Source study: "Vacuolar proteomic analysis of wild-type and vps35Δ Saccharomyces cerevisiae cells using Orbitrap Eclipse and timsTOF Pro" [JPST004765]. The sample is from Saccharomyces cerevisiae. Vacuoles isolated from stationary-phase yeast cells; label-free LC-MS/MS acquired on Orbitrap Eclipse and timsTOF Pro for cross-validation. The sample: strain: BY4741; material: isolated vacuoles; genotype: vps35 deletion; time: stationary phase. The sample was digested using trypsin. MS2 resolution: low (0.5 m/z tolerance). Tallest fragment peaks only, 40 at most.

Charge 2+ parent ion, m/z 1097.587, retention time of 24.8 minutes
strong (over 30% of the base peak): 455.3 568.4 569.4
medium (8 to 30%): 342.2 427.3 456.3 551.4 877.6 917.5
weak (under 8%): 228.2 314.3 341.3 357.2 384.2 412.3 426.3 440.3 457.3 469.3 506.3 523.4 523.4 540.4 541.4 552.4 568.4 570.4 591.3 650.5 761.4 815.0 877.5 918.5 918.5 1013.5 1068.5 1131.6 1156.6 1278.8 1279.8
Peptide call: VQNIIPIVSVDVPTGWDVDK (confidence 90%)
Modifications: none; Share of listed intensity explained: 77%; Source protein: NAD(P)H-hydrate epimerase (NNR1, P40165)
Labelled peaks:
y(8)	917.5
y(10)	1131.6
b(2)	228.2
b(3)	342.2
b(4)	455.3
b(5)	568.4
b(8)	877.6
b(5)-NH3	551.4
b(7)-NH3	761.4
a(3)	314.3
a(4)	427.3
a(5)	540.4
b(4)+i	456.3
b(5)-NH3+i	552.4
b(5)+i	569.4
y(8)+i	918.5